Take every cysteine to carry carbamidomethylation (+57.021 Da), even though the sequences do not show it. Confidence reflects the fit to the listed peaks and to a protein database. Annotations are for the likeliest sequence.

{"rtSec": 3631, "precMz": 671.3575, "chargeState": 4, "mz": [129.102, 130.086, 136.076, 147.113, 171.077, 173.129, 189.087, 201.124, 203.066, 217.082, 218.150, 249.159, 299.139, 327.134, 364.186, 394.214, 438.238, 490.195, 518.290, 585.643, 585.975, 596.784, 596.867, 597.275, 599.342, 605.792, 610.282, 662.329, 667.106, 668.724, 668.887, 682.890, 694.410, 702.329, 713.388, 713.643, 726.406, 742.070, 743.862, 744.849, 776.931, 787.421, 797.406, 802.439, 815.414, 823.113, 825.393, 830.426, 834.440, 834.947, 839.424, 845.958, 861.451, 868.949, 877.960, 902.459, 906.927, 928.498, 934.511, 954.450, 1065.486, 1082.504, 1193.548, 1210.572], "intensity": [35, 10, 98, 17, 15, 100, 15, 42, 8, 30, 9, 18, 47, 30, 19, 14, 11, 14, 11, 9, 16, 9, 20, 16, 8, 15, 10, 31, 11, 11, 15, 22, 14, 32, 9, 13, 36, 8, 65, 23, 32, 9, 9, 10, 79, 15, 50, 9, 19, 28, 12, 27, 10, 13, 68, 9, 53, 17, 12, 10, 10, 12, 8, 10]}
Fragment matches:
- y1 +K, 147.113
- y2 +A, 218.150
- y10^2, 596.867
- y12^2 +GD, 682.890
- y13^2 +S, 726.406
- y14^2 +T, 776.931
- y14^3, 518.290
- y15^2 +D, 834.440
- y16^2 +S, 877.960
- y16^3, 585.643
- y20^3, 742.070
- b2 +TD, 217.082
- b6, 702.329
- b7 +I, 815.414
- b8 +I, 928.498
- y1-18, 129.102
- y1-17, 130.086
- y2-17, 201.124
- y13-64^2, 694.410
- y15-64^2, 802.439
- y16-64^2, 845.958
- y16-18^2, 868.949
- b7-18, 797.406
- a2, 189.087
- a7, 787.421
- precursor-17^4, 667.106
- y16^3 M+1, 585.975
- y15^2 M+1, 834.947
Proposed peptide: TDLEKDIISDTSGDFRKLM[Oxidation]VALAK, probability 99%
Modified residues: oxidation on M19
Chemical formula: C116H196N30O40S
Calculated mass: 2681.3946 Da
Precursor mass error: +2.4 ppm
Residues whose order the peaks leave open: T1-D2, L3-E4, K5-D6, G13-D14, F15-L22

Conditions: The analysed material came from Homo sapiens. Protease: trypsin. The spectra were recorded with HCD fragmentation.